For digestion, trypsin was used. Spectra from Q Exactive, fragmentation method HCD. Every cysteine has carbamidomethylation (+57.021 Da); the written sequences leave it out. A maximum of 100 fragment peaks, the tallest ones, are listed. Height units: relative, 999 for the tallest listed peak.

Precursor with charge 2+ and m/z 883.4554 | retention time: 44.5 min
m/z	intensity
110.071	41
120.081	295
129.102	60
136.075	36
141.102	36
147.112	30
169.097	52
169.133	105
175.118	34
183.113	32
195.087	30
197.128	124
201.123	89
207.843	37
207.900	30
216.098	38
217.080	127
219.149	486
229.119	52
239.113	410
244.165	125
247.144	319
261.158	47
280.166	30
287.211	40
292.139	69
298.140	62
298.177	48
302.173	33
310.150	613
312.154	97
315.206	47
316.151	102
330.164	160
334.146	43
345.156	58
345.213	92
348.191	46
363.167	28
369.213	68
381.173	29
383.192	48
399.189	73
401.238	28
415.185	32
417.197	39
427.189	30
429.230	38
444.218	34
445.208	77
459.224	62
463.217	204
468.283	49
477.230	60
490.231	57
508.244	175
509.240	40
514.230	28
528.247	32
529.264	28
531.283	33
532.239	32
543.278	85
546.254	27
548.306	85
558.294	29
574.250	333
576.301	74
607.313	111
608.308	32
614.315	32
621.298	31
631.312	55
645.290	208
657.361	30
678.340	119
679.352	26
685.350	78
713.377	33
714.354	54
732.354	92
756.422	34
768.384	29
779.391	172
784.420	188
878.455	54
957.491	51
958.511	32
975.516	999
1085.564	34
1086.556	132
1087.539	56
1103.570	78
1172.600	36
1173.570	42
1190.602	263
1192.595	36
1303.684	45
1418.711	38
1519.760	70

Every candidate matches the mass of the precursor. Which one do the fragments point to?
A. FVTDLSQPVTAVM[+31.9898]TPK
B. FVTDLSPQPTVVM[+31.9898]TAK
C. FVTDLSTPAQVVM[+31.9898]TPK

Candidate A.

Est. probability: 0.90
Peak identities: 120.081 [immonium F] | 129.102 [y1-H2O] | 147.112 [y1] | 169.133 [int. PV-CO] | 183.113 [int. VT-H2O] | 197.128 [int. PV] | 201.123 [int. VT] | 216.098 [int. SQ] | 217.080 [int. TD] | 219.149 [a2] | 229.119 [int. DL] | 244.165 [y2] | 247.144 [b2] | 280.166 [int. PVT-H2O] | 298.140 [int. VTD-H2O] | 298.177 [int. PVT] | 312.154 [int. TDL-H2O] | 316.151 [int. VTD] | 330.164 [int. TDL] | 345.213 [y3] | 348.191 [b3] | 369.213 [int. PVTA] | 417.197 [int. TDLS] | 429.230 [int. VTDL] | 445.208 [b4-H2O] | 463.217 [b4] | 468.283 [int. PVTAV] | 490.231 [y4-H2O] | 508.244 [y4] | 543.278 [y10-H2O++] | 548.306 [a5] | 558.294 [b5-H2O] | 576.301 [b5] | 607.313 [y5] | 631.312 [int. PVTAVM[+31.9898]] | 678.340 [y6] | 779.391 [y7] | 878.455 [y8] | 957.491 [y9-H2O] | 975.516 [y9] | 1085.564 [y10-H2O] | 1086.556 [y10-NH3] | 1103.570 [y10] | 1172.600 [y11-H2O] | 1173.570 [y11-NH3] | 1190.602 [y11] | 1303.684 [y12] | 1418.711 [y13] | 1519.760 [y14]